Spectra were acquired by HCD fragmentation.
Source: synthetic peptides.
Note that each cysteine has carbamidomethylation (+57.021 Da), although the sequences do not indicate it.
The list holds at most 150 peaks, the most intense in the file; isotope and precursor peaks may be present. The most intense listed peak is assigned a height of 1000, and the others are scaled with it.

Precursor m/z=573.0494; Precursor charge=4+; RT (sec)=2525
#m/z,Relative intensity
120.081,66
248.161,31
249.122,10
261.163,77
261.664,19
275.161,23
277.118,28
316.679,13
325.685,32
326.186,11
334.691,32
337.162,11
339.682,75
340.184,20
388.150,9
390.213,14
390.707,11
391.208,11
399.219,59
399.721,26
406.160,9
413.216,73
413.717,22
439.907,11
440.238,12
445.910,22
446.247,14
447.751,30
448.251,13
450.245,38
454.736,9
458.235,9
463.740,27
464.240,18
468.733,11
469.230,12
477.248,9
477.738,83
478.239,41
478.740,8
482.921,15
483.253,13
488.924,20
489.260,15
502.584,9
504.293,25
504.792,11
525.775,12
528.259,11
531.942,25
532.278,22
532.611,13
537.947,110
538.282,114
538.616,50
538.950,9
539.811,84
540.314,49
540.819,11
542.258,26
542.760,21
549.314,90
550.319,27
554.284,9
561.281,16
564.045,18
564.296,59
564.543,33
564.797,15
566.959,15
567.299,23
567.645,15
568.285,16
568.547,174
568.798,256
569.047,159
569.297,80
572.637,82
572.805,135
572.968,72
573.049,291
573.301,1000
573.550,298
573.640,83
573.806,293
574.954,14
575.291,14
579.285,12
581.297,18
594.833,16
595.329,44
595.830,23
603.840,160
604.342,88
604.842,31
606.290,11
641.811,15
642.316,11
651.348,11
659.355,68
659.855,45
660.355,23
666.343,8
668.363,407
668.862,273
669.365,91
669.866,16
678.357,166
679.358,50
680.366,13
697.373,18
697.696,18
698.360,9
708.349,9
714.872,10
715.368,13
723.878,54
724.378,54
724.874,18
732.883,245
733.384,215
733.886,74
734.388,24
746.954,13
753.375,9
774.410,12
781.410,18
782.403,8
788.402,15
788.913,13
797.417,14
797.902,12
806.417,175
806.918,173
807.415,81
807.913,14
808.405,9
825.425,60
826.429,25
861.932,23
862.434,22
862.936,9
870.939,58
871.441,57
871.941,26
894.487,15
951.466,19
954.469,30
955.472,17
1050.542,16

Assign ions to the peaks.
  120.081 imm F
  248.161 y2
  249.122 EF-CO internal
  275.161 b5²⁺
  277.118 EF internal
  337.162 b3
  339.682 b6²⁺
  340.184 b6²⁺ 13C
  388.150 EFE-H2O internal
  391.208 y6²⁺
  406.160 EFE internal
  413.216 b7²⁺
  413.717 b7²⁺ 13C
  445.910 y11³⁺
  446.247 y11³⁺ 13C
  447.751 y7²⁺
  448.251 y7²⁺ 13C
  450.245 b4
  468.733 b8-H2O²⁺
  469.230 b8-H2O²⁺ 13C
  477.738 b8²⁺
  478.239 b8²⁺ 13C
  478.740 b8²⁺ 13C2
  488.924 y12³⁺
  489.260 y12³⁺ 13C
  504.293 y8²⁺
  504.792 y8²⁺ 13C
  537.947 y13³⁺
  538.282 y13³⁺ 13C
  538.616 y13³⁺ 13C2
  538.950 y13³⁺ 13C3
  539.811 y9²⁺
  540.314 y9²⁺ 13C
  540.819 y9²⁺ 13C2
  542.258 b9²⁺
  542.760 b9²⁺ 13C
  549.314 b5
  550.319 b5 13C
  568.547 precursor-H2O⁴⁺
  568.798 precursor-NH3⁴⁺
  569.047 precursor-NH3⁴⁺ 13C
  569.297 precursor-NH3⁴⁺ 13C2
  573.049 precursor⁴⁺
  594.833 y10-H2O²⁺
  603.840 y10²⁺
  604.342 y10²⁺ 13C
  604.842 y10²⁺ 13C2
  606.290 b10²⁺
  641.811 b11²⁺
  642.316 b11²⁺ 13C
  659.355 y11-H2O²⁺
  659.855 y11-H2O²⁺ 13C
  660.355 y11-H2O²⁺ 13C2
  668.363 y11²⁺
  668.862 y11²⁺ 13C
  669.365 y11²⁺ 13C2
  669.866 y11²⁺ 13C3
  678.357 b6
  679.358 b6 13C
  680.366 b6 13C2
  723.878 y12-H2O²⁺
  724.378 y12-H2O²⁺ 13C
  724.874 y12-H2O²⁺ 13C2
  732.883 y12²⁺
  733.384 y12²⁺ 13C
  733.886 y12²⁺ 13C2
  734.388 y12²⁺ 13C3
  781.410 y6
  797.417 y13-H2O²⁺
  797.902 y13-NH3²⁺
  806.417 y13²⁺
  806.918 y13²⁺ 13C
  807.415 y13²⁺ 13C2
  807.913 y13²⁺ 13C3
  825.425 b7
  826.429 b7 13C
  861.932 y14-H2O²⁺
  862.434 y14-H2O²⁺ 13C
  862.936 y14-H2O²⁺ 13C2
  870.939 y14²⁺
  871.441 y14²⁺ 13C
  871.941 y14²⁺ 13C2
  894.487 y7
  954.469 b8
  955.472 b8 13C

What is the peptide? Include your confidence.
1. AQHLVEFEEQALLFKEETK, very strong